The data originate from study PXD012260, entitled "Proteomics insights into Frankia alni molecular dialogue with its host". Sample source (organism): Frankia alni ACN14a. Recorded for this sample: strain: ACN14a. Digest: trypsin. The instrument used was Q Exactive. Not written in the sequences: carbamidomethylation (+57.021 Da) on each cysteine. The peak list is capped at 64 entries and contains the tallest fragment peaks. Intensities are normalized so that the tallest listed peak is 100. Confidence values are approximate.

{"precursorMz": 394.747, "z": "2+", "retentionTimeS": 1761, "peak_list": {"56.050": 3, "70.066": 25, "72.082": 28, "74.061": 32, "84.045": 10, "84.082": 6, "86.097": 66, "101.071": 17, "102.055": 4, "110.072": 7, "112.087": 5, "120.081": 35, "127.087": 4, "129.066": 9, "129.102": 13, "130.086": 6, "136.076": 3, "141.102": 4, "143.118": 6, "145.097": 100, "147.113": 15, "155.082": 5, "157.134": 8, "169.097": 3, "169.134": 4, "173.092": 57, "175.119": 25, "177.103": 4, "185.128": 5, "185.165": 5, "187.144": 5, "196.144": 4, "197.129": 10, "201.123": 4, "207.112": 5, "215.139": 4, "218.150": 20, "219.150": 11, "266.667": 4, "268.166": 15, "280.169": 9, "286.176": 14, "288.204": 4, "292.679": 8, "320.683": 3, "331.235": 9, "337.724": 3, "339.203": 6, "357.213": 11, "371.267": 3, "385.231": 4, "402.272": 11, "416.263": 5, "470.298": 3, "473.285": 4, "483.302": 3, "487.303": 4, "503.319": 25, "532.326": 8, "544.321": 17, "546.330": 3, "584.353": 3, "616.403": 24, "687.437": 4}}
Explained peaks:
a2 145.097
imm. L/I 86.097
b2 173.092
a1 74.061
y5 503.319
y6 616.403
y2 218.150
b3-H2O 268.166
y1 147.113
b3 286.176
y1-H2O 129.102
y4 402.272
int ALTA 357.213
int LT-H2O 197.129
y3 331.235
int AL-CO 157.134
imm. K-NH3 84.082
y1-NH3 130.086
b2-H2O 155.082
int AL 185.128
int LT-CO 187.144
int LT 215.139
y7 687.437
y2-NH3 201.123
Hits: {"TALTALAK": "near certain, 99%"}
Elemental formula: C35H65N9O11 | Matched intensity: 60% | Bond coverage: 7 of 7 | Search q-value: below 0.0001 | From protein: Aspartokinase (ask, Q0RT24) | Measured neutral mass: 787.479 Da | Residues whose order the peaks leave open: none